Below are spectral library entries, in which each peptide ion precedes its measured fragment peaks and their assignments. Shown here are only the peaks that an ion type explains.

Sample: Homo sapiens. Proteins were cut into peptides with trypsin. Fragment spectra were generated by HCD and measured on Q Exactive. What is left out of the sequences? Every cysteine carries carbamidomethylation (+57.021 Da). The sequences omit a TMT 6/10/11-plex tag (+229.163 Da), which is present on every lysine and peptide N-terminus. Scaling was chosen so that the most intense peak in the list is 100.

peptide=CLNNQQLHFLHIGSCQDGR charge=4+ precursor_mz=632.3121
120.081 / 18 [imm. F]
175.119 / 35 [y1]
223.155 / 9 [internal LH-CO]
230.170 / 86 [intact tag]
232.140 / 84 [y2]
251.150 / 42 [internal LH]
257.139 / 10 [internal HF-CO]
285.134 / 22 [internal HF]
362.205 / 21 [a1]
390.201 / 66 [b1]
398.219 / 26 [internal LHF]
503.285 / 41 [b2]
617.326 / 46 [b3]
619.319 / 31 [b8²⁺]
635.257 / 19 [y5]
684.341 / 14 [b9-NH3²⁺]
692.849 / 27 [b9²⁺]
722.289 / 24 [y6]
731.372 / 29 [b4]
749.395 / 18 [b10²⁺]
779.310 / 100 [y7]
859.429 / 17 [b5]
892.390 / 31 [y8]
987.485 / 18 [b6]
1029.450 / 19 [y9]
1100.575 / 32 [b7]
1142.537 / 16 [y10]
1289.602 / 10 [y11]
Estimated confidence: 99%

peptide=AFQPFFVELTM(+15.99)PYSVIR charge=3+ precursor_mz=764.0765
120.081 / 31 [imm. F]
175.119 / 13 [y1]
229.118 / 6 [internal VE]
230.170 / 11 [intact tag]
247.144 / 5 [internal FV]
301.208 / 9 [b1]
348.156 / 7 [internal PYS]
448.276 / 21 [b2]
474.304 / 7 [y4]
548.340 / 10 [a3]
576.335 / 100 [b3]
734.420 / 49 [y6]
792.460 / 15 [a5]
817.458 / 12 [y7-CH4SO]
820.456 / 40 [b5]
918.504 / 22 [y8-CH4SO]
939.528 / 11 [a6]
967.525 / 24 [b6]
982.500 / 6 [y8]
1031.588 / 11 [y9-CH4SO]
1066.593 / 6 [b7]
1160.632 / 12 [y10-CH4SO]
1195.633 / 7 [b8]
1259.704 / 8 [y11-CH4SO]
1406.763 / 6 [y12-CH4SO]
Estimated confidence: 99%

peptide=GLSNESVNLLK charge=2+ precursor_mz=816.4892
230.170 / 100 [intact tag]
287.192 / 26 [b1]
372.280 / 26 [a2]
376.275 / 81 [y1]
400.275 / 24 [b2]
487.307 / 20 [b3]
489.359 / 35 [y2]
601.349 / 18 [b4]
602.444 / 14 [y3]
702.398 / 18 [a5]
716.487 / 25 [y4]
730.392 / 29 [b5]
807.980 / 14 [precursor-NH3²⁺]
888.499 / 12 [a7]
902.588 / 17 [y6]
916.491 / 21 [b7]
1002.539 / 4 [a8]
1012.533 / 5 [b8-H2O]
1030.537 / 59 [b8]
1115.627 / 12 [a9]
1143.620 / 36 [b9]
1145.666 / 5 [y8]
1232.705 / 5 [y9]
Estimated confidence: 99%